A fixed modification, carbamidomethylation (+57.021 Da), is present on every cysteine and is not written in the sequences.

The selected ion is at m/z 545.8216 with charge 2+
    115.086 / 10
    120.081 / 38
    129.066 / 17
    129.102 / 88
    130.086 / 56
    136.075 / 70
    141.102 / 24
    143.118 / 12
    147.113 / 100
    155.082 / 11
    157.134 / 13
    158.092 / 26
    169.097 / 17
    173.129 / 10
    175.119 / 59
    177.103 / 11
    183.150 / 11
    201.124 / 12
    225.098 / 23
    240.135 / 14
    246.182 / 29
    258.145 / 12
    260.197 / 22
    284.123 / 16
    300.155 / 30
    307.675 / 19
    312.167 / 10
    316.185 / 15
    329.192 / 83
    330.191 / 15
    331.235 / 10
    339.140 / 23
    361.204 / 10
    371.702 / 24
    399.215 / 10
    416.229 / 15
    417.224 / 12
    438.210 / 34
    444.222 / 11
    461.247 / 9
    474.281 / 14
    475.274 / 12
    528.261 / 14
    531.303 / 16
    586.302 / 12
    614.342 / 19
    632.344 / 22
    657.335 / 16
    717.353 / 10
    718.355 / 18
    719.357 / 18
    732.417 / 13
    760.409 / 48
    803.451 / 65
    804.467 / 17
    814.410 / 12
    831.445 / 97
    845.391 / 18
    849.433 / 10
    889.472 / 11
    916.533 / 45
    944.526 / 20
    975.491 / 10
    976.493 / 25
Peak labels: y1 at 147.113, y2 at 260.197, y3 at 331.235, b4 at 474.281, b5 at 531.303, b6 at 632.344, b7 at 760.409, b8 at 831.445, b8(2+) at 416.229, b9 at 944.526, y1-18 at 129.102, y1-17 at 130.086, y9-18 at 916.533, b6-18 at 614.342, b6-18(2+) at 307.675, b7-18(2+) at 371.702, b8-17 at 814.410, a7 at 732.417, a8 at 803.451, immonium F at 120.081
Top hit: RGFLGTQAIK
Confidence: 99%
PTMs: none | Formula: C49H83N15O13 | Calculated mass: 1089.6295 Da | Precursor error: -0.8 ppm | Share of listed intensity explained: 47% | Species: Cupriavidus metallidurans | Precursor neutral mass: 1089.629 Da

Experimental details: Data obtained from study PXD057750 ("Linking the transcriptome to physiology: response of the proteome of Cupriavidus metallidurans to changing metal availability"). Sample species: Cupriavidus metallidurans CH34. Experimental condition: medium: Tris-buffered mineral salt medium with sodium gluconate. The sample was digested using trypsin. Instrument = Orbitrap Exploris 480; fragmentation = HCD.